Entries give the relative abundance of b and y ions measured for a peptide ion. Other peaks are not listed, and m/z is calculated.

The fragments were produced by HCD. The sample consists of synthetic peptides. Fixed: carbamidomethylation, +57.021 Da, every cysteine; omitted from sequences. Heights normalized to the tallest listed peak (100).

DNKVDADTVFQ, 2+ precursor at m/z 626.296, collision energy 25
147.076(56) = y1 | 294.145(100) = y2 | 457.241(11) = b4 | 479.727(6) = b9^2+ | 494.261(5) = y4 | 572.267(8) = b5 | 758.332(7) = b7 | 859.379(9) = b8 | 958.448(50) = b9 | 1105.516(26) = b10

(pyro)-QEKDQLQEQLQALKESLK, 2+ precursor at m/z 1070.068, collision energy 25
147.113(15) = y1 | 260.197(20) = y2 | 347.229(96) = y3 | 476.271(87) = y4 | 484.204(81) = b4 | 604.366(100) = y5 | 612.262(38) = b5 | 717.451(36) = y6 | 725.346(69) = b6 | 788.488(79) = y7 |
828.470(97) = y14^2+ | 853.405(49) = b7 | 885.983(63) = y15^2+ | 916.546(76) = y8 | 940.473(60) = b16^2+ | 950.031(50) = y16^2+ | 982.448(36) = b8 | 997.015(67) = b17^2+ | 1014.552(16) = y17^2+ | 1029.630(60) = y9 |
1110.506(31) = b9 | 1157.689(72) = y10 | 1223.590(45) = b10 | 1286.731(89) = y11 | 1351.649(43) = b11 | 1414.790(67) = y12 | 1422.686(24) = b12 | 1535.770(30) = b13 | 1655.933(38) = y14 | 1663.865(25) = b14

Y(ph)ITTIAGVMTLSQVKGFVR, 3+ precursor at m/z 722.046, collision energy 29
175.119(6) = y1 | 357.121(21) = b2 | 458.169(19) = b3 | 478.277(7) = y4 | 559.216(7) = b4 | 567.835(9) = y10^2+ | 606.372(7) = y5 | 633.355(20) = y11^2+ | 682.890(10) = y12^2+ | 711.400(49) = y13^2+ |
746.919(100) = y14^2+ | 803.461(34) = y15^2+ | 853.985(32) = y16^2+ | 904.509(66) = y17^2+ | 920.531(17) = y8 | 1033.615(8) = y9 | 1134.663(11) = y10 | 1265.703(10) = y11

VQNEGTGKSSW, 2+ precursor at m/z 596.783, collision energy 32
205.097(31) = y1 | 228.134(94) = b2 | 292.129(16) = y2 | 342.177(19) = b3 | 379.161(3) = y3 | 426.198(2) = y8^2+ | 471.220(6) = b4 | 483.220(5) = y9^2+ | 507.256(15) = y4 | 528.241(2) = b5 |
547.249(8) = y10^2+ | 564.278(39) = y5 | 629.289(6) = b6 | 665.325(18) = y6 | 686.310(4) = b7 | 722.347(71) = y7 | 851.389(25) = y8 | 901.437(5) = b9 | 965.432(100) = y9 | 988.469(6) = b10 |
1093.491(3) = y10

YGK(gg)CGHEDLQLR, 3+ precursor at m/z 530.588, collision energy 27
175.119(5) = y1 | 221.092(8) = b2 | 288.203(2) = y2 | 409.174(8) = b6^2+ | 416.262(5) = y3 | 455.741(7) = y7^2+ | 463.230(9) = b3 | 473.695(5) = b7^2+ | 484.251(9) = y8^2+ | 529.346(11) = y4 |
564.267(33) = y9^2+ | 623.261(2) = b4 | 644.373(17) = y5 | 651.780(2) = b10^2+ | 680.282(1) = b5 | 685.336(51) = y10^2+ | 713.846(100) = y11^2+ | 773.415(20) = y6 | 910.474(2) = y7 | 967.496(5) = y8 |
1127.526(4) = y9

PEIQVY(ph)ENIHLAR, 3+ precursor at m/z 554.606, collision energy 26
175.119(13) = y1 | 227.103(81) = b2 | 246.156(12) = y2 | 248.653(18) = y4^2+ | 305.195(5) = y5^2+ | 340.187(28) = b3 | 359.240(16) = y3 | 468.245(7) = b4 | 496.299(36) = y4 | 548.253(39) = y8^2+ |
567.314(12) = b5 | 597.787(60) = y9^2+ | 652.290(12) = b10^2+ | 661.816(38) = y10^2+ | 718.358(100) = y11^2+ | 782.880(21) = y12^2+ | 1053.429(12) = b8 | 1095.498(14) = y8 | 1194.567(6) = y9

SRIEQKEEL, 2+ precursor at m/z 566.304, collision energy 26
132.102(8) = y1 | 244.140(6) = b2 | 261.145(6) = y2 | 357.224(4) = b3 | 371.714(3) = b6^2+ | 390.187(5) = y3 | 436.235(32) = b7^2+ | 486.267(21) = b4 | 500.757(100) = b8^2+ | 518.282(7) = y4 |
614.326(30) = b5 | 646.341(8) = y5 | 742.421(40) = b6 | 775.383(2) = y6 | 871.463(36) = b7 | 888.467(4) = y7 | 1000.506(1) = b8

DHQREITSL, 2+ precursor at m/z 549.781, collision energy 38
110.071(22) = imm. H | 132.102(35) = y1 | 219.134(47) = y2 | 253.093(95) = b2 | 269.130(14) = b4^2+ | 333.651(100) = b5^2+ | 390.193(26) = b6^2+ | 440.717(12) = b7^2+ | 484.233(5) = b8^2+ | 492.267(6) = y8^2+ |
537.253(13) = b4 | 666.295(58) = b5 | 718.409(14) = y6 | 779.379(19) = b6 | 846.468(36) = y7 | 880.427(7) = b7 | 967.459(4) = b8

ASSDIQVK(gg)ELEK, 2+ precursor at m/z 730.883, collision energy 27
147.113(17) = y1 | 159.076(15) = b2 | 246.108(2) = b3 | 276.155(14) = y2 | 361.135(50) = b4 | 389.239(12) = y3 | 474.219(23) = b5 | 494.277(5) = y7^2+ | 518.282(27) = y4 | 550.819(11) = y8^2+ |
602.278(14) = b6 | 608.333(7) = y9^2+ | 651.849(29) = y10^2+ | 695.365(17) = y11^2+ | 701.346(16) = b7 | 760.420(79) = y5 | 859.488(71) = y6 | 943.484(7) = b8 | 987.547(100) = y7 | 1072.527(5) = b9 |
1100.631(26) = y8 | 1185.611(4) = b10 | 1215.658(15) = y9 | 1302.690(12) = y10 | 1314.654(7) = b11 | 1389.722(1) = y11

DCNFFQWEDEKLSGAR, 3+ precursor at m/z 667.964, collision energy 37
175.119(32) = y1 | 246.156(5) = y2 | 276.065(100) = b2 | 303.178(26) = y3 | 316.198(6) = y6^2+ | 380.719(11) = y7^2+ | 390.108(30) = b3 | 390.210(94) = y4 | 438.233(12) = y8^2+ | 502.754(13) = y9^2+ |
503.294(94) = y5 | 537.176(14) = b4 | 595.794(32) = y10^2+ | 631.389(52) = y6 | 659.823(6) = y11^2+ | 684.245(1) = b5 | 733.357(11) = y12^2+ | 760.431(58) = y7 | 806.891(2) = y13^2+ | 875.458(69) = y8 |
1004.501(75) = y9 | 1190.580(78) = y10 | 1318.639(15) = y11 | 1465.707(7) = y12

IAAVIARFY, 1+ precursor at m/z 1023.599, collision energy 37
185.128(46) = b2 | 256.166(100) = b3 | 329.150(9) = y2 | 355.234(62) = b4 | 468.318(10) = b5 | 485.251(7) = y3 | 539.355(3) = b6 | 556.288(7) = y4 | 669.372(4) = y5 | 695.456(21) = b7 |
842.525(3) = b8

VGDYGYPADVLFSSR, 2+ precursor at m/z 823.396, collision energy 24
272.124(7) = b3 | 349.183(3) = y3 | 435.187(5) = b4 | 492.209(7) = b5 | 496.251(5) = y4 | 577.796(2) = y10^2+ | 609.336(4) = y5 | 655.272(23) = b6 | 687.838(2) = y12^2+ | 708.404(3) = y6 |
894.468(2) = y8 | 991.521(100) = y9 | 1154.584(7) = y10 | 1211.605(15) = y11 | 1374.669(2) = y12

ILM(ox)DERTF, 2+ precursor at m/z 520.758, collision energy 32
166.086(4) = y1 | 227.175(20) = b2 | 267.134(3) = y2 | 374.211(3) = b3 | 407.674(7) = y6^2+ | 423.235(7) = y3 | 464.216(21) = y7^2+ | 552.278(48) = y4 | 667.305(56) = y5 | 814.340(100) = y6 |
927.424(34) = y7

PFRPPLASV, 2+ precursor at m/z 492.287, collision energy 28
118.086(22) = y1 | 205.118(69) = y2 | 245.128(4) = b2 | 249.645(3) = b4^2+ | 276.155(7) = y3 | 298.171(7) = b5^2+ | 354.713(24) = b6^2+ | 390.232(48) = b7^2+ | 401.230(23) = b3 | 433.748(47) = b8^2+ |
486.292(1) = y5 | 498.282(2) = b4 | 583.345(16) = y6 | 708.419(45) = b6 | 739.446(18) = y7 | 779.456(100) = b7 | 866.488(34) = b8 | 886.515(25) = y8